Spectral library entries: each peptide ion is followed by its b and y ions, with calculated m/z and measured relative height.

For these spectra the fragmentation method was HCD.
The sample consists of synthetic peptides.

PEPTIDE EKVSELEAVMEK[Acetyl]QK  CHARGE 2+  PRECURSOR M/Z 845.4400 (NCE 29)
147.113 10 y1
258.145 37 b2
275.171 10 y2
357.213 80 b3
444.245 11 b4
445.277 36 y3
573.288 15 b5
574.320 34 y4
686.372 13 b6
705.360 63 y5
780.919 20 y13^2
804.428 36 y6
815.415 11 b7
875.466 65 y7
886.452 13 b8
985.520 14 b9
1004.508 73 y8
1116.561 8 b10
1117.592 58 y9
1245.603 3 b11
1246.635 29 y10
1333.667 100 y11
1432.735 55 y12
1543.767 4 b13

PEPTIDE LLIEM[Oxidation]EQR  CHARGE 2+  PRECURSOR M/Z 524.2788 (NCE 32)
175.119 8 y1
227.175 72 b2
303.178 13 y2
340.259 4 b3
354.653 3 y5^2
411.195 17 y6^2
432.220 8 y3
467.737 5 y7^2
469.302 1 b4
579.255 29 y4
708.298 72 y5
821.382 100 y6
934.466 14 y7

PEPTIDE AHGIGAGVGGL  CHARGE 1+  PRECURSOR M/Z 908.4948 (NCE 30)
132.102 1 y1
189.123 2 y2
209.103 47 b2
246.145 12 y3
266.125 99 b3
345.213 9 y4
379.209 62 b4
402.235 15 y5
436.230 48 b5
473.272 7 y6
507.267 73 b6
530.293 32 y7
564.289 58 b7
643.377 12 y8
663.357 100 b8
700.399 37 y9
720.379 29 b9
777.400 22 b10
837.458 26 y10

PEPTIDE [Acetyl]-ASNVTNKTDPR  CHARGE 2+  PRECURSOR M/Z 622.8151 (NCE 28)
175.119 3 y1
272.172 100 y2
315.130 5 b3
414.198 4 b4
515.246 2 b5
831.432 3 y7
973.458 26 b9

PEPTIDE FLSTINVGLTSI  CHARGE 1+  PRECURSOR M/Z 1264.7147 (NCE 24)
449.239 3 b4
490.287 5 y5
562.324 10 b5
589.356 18 y6
676.366 19 b6
703.398 65 y7
775.435 100 b7
816.483 9 y8
832.456 24 b8
917.530 14 y9
945.540 48 b9
1004.562 15 y10
1046.588 64 b10
1133.620 24 b11

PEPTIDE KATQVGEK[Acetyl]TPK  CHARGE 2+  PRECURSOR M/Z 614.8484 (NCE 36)
147.113 18 y1
200.139 19 b2
244.166 100 y2
301.187 12 b3
345.213 15 y3
429.246 3 b4
493.269 4 b9^2
515.319 12 y4
528.314 11 b5
541.796 1 b10^2
585.336 1 b6
644.361 5 y5
701.383 50 y6
714.378 8 b7
800.451 35 y7
884.484 11 b8
928.510 9 y8
985.531 15 b9
1029.557 32 y9
1082.584 6 b10
1100.595 21 y10

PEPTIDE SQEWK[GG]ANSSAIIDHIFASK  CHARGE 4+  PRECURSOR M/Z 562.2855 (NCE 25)
147.113 24 y1
216.098 100 b2
234.145 6 y2
305.182 11 y3
345.140 50 b3
351.700 8 y6^2
387.182 11 b5^2
409.214 12 y7^2
422.701 11 b6^2
452.250 21 y4
465.756 21 y8^2
468.249 9 y13^3
522.298 30 y9^2
523.239 7 b8^2
531.220 21 b4
557.816 53 y10^2
565.334 11 y5
572.641 35 y15^3
601.332 81 y11^2
634.667 68 y16^3
644.848 92 y12^2
671.666 96 b17^3
677.681 41 y17^3
701.870 65 y13^2
737.388 78 y14^2
817.420 28 y7
844.395 15 b6
858.457 11 y15^2
930.504 26 y8
1043.588 8 y9

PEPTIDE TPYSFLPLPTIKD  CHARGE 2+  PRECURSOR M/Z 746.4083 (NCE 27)
199.108 21 b2
262.140 43 y2
362.171 17 b3
375.224 11 y3
449.203 13 b4
573.324 54 y5
596.271 18 b5
695.884 27 y12^2
709.356 32 b6
783.461 100 y7
896.545 36 y8
919.492 29 b8
1043.614 24 y9
1117.593 9 b10
1130.646 39 y10
1230.677 18 b11
1293.709 34 y11

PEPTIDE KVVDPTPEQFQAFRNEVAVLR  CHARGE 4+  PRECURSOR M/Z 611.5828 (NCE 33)
175.119 32 y1
228.171 5 b2
270.163 2 b5^2
288.203 9 y2
320.687 5 b6^2
327.239 19 b3
387.271 8 y3
433.735 4 b8^2
442.266 72 b4
458.309 28 y4
478.785 7 y8^2
497.764 3 b9^2
539.319 10 b5
552.320 28 y9^2
557.377 15 y5
571.298 2 b10^2
587.838 71 y10^2
601.988 50 y15^3
640.366 68 b6
651.867 87 y11^2
686.420 2 y6
725.402 100 y12^2
772.410 3 y20^3
789.431 81 y13^2
800.462 5 y7
853.952 34 y14^2
866.462 12 b8
902.479 81 y15^2
943.973 3 b16^2
994.520 8 b9

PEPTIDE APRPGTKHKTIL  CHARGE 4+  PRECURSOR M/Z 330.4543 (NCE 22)
132.102 7 y1
306.197 4 y5^2
384.240 4 y10^3
396.572 7 b11^3
416.591 100 y11^3
537.812 2 b10^2
611.388 2 y5

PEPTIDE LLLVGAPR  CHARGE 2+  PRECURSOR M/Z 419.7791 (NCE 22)
227.175 82 b2
272.172 2 y2
306.695 16 y6^2
340.259 33 b3
343.209 4 y3
363.237 2 y7^2
400.230 82 y4
439.328 6 b4
499.299 63 y5
612.383 100 y6
725.467 6 y7

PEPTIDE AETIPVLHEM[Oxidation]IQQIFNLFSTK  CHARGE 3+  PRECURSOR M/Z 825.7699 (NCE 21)
147.113 1 y1
201.087 26 b2
248.160 2 y2
302.135 44 b3
335.193 6 y3
415.219 23 b4
482.261 4 y4
549.303 2 y9^2
569.284 1 b10^2
595.345 2 y5
613.332 3 y10^2
625.826 1 b11^2
689.855 4 b12^2
709.388 4 y6
753.885 7 b13^2
810.427 5 b14^2
856.456 11 y7
876.443 2 y14^2
932.985 2 y15^2
969.540 5 y8
982.519 1 y16^2
997.524 2 b17^2
1031.046 100 y17^2
1087.588 6 y18^2
1097.599 4 y9
1138.111 16 y19^2
1225.658 1 y10
1250.645 1 b11